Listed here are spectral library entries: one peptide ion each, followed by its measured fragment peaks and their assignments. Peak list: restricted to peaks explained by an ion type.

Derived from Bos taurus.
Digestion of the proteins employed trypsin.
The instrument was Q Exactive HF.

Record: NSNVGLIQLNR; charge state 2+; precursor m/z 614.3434
86.097(23) "imm L/I"
87.056(27) "a1"
174.089(11) "a2"
175.118(12) "y1"
202.082(59) "b2"
316.125(16) "b3"
402.242(14) "y3"
530.306(21) "y4"
643.391(31) "y5"
813.492(100) "y7"
912.552(18) "y8"
1026.615(13) "y9"
Estimated probability: 99%